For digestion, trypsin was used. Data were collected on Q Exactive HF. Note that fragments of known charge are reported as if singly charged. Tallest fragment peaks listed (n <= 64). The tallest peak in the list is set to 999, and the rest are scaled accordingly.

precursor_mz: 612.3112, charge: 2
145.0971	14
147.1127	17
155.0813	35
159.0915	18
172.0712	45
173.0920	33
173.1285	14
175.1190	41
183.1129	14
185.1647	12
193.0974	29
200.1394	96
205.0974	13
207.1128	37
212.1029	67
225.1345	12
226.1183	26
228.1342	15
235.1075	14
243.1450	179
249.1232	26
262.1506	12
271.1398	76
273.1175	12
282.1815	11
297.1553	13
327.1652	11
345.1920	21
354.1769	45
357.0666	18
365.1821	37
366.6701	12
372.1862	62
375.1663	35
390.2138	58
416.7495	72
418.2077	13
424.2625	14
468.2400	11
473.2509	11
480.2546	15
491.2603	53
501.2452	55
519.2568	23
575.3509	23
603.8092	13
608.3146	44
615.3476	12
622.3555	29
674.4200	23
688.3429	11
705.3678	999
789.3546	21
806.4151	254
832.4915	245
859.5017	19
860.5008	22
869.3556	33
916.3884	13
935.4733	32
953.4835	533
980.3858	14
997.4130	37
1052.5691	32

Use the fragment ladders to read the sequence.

In neutral form, the 2+ precursor at m/z 612.3112 has a mass of 1222.608 Da.

y series from the C-terminal end, starting value H2O + H+ (19.018):
y1 175.1190: +156.1012 = R
y2 262.1506: +87.0316 = S
y4 480.2546: +218.1040 = possibly A + F
y? 608.3146: +128.0600 = possibly Q, or A + G
y? 705.3678: +97.0532 = P
y? 806.4151: +101.0473 = T
y? 953.4835: +147.0684 = F
MH+ minus the last y ion: 270.13 = possibly N + R

b ions, from the N-terminus, starting at a proton (1.007):
b? 172.0712: +171.0639 = possibly G + N
b? 271.1398: +99.0686 = V
b? 418.2077: +147.0679 = F
b? 519.2568: +101.0491 = T

These steps get as far as <gap 171.0639>VFTP<gap 128.0600><gap 218.1040>SR, leaving the gaps open.

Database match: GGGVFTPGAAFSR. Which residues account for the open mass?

The gap of 171.0639 is GGG, calculated 171.064.
The gap of 128.0600 is GA, calculated 128.059.
The gap of 218.1040 is AF, calculated 218.106.
Its calculated mass is 1222.609 Da, and the precursor gives 1222.608.

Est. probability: 99%
Labelled peaks: 705.37 is y7 | 953.48 is y9 | 806.42 is y8 | 243.15 is a4 | 271.14 is b4 | 390.21 is a5 | 501.25 is b6-H2O | 491.26 is a6 | 172.07 is b3 | 608.31 is y6 | 175.12 is y1 | 207.11 is int(FS-CO) | 155.08 is int(PG) | 935.47 is y9-H2O | 226.12 is int(PGA) | 249.12 is int(FT) | 519.26 is b6 | 480.25 is y4 | 235.11 is int(FS) | 418.21 is b5 | 297.16 is int(PGAA) | 262.15 is y2 | 688.34 is y7-NH3 | 327.17 is int(TPGA) | 468.24 is y9-H2O++